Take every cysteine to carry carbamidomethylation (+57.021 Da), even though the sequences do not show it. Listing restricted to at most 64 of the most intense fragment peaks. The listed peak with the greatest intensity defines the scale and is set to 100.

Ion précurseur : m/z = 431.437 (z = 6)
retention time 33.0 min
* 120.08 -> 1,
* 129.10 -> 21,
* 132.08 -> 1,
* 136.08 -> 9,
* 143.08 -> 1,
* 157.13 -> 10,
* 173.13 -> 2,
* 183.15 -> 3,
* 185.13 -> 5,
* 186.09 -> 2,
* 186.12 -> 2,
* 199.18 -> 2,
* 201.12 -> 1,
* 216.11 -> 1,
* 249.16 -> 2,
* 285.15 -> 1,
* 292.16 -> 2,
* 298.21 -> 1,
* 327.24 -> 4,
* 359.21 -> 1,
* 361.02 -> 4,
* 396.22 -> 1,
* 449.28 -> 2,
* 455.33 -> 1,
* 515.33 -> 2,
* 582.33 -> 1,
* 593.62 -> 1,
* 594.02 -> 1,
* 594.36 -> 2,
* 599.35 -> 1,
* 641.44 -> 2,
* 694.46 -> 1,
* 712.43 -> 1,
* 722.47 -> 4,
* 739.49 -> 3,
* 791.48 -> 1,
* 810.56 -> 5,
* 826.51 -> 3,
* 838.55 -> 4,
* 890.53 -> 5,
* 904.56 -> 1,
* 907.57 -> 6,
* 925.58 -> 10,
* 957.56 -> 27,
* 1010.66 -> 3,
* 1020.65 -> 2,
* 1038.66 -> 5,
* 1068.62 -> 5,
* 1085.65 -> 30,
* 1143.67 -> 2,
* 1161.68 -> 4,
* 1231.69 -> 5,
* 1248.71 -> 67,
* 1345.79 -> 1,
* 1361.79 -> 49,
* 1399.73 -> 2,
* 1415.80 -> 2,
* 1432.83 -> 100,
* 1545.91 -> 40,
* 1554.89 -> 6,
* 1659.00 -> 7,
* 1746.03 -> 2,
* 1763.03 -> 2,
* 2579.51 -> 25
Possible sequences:
1. KVVKVANVSLLALYKGKKERPRS | high
Modified residues: none
Formula: C117H207N35O30
Monoisotopic mass: 2582.5748 Da
Bond coverage: 12 of 22
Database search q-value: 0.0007
Protein's organism: Mus musculus
Precursor neutral mass: 2582.578 Da
Stretches of unproven order: K1-V3, V5-N7, G16-R20, P21-S23
Peak identities:
* 120.08 -> 1 (unknown),
* 129.10 -> 21 (unknown),
* 132.08 -> 1 (unknown),
* 136.08 -> 9 (imm(Y)),
* 143.08 -> 1 (unknown),
* 157.13 -> 10 (internal LA-28),
* 173.13 -> 2 (internal SL-28),
* 183.15 -> 3 (unknown),
* 185.13 -> 5 (internal LA),
* 186.09 -> 2 (internal AN),
* 186.12 -> 2 (internal KG),
* 199.18 -> 2 (unknown),
* 201.12 -> 1 (internal SL),
* 216.11 -> 1 (unknown),
* 249.16 -> 2 (unknown),
* 285.15 -> 1 (internal VAN),
* 292.16 -> 2 (internal YK),
* 298.21 -> 1 (internal LLA),
* 327.24 -> 4 (b3),
* 359.21 -> 1 (y3),
* 361.02 -> 4 (unknown),
* 396.22 -> 1 (unknown),
* 449.28 -> 2 (unknown),
* 455.33 -> 1 (b4),
* 515.33 -> 2 (unknown),
* 582.33 -> 1 (unknown),
* 593.62 -> 1 (unknown),
* 594.02 -> 1 (unknown),
* 594.36 -> 2 (unknown),
* 599.35 -> 1 (unknown),
* 641.44 -> 2 (unknown),
* 694.46 -> 1 (unknown),
* 712.43 -> 1 (unknown),
* 722.47 -> 4 (unknown),
* 739.49 -> 3 (b7),
* 791.48 -> 1 (unknown),
* 810.56 -> 5 (a8),
* 826.51 -> 3 (unknown),
* 838.55 -> 4 (b8),
* 890.53 -> 5 (unknown),
* 904.56 -> 1 (unknown),
* 907.57 -> 6 (b9-18),
* 925.58 -> 10 (b9),
* 957.56 -> 27 (y8),
* 1010.66 -> 3 (a10),
* 1020.65 -> 2 (b10-18),
* 1038.66 -> 5 (b10),
* 1068.62 -> 5 (y9-17),
* 1085.65 -> 30 (y9),
* 1143.67 -> 2 (unknown),
* 1161.68 -> 4 (unknown),
* 1231.69 -> 5 (y10-17),
* 1248.71 -> 67 (y10),
* 1345.79 -> 1 (unknown),
* 1361.79 -> 49 (y11),
* 1399.73 -> 2 (unknown),
* 1415.80 -> 2 (y12-17),
* 1432.83 -> 100 (y12),
* 1545.91 -> 40 (y13),
* 1554.89 -> 6 (unknown),
* 1659.00 -> 7 (y14),
* 1746.03 -> 2 (y15),
* 1763.03 -> 2 (unknown),
* 2579.51 -> 25 (unknown)

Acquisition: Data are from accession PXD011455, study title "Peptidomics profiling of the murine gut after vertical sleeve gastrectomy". Sample origin: Mus musculus. A protease was not used on the sample before the peptides were measured. Mass spectrometer: Q Exactive.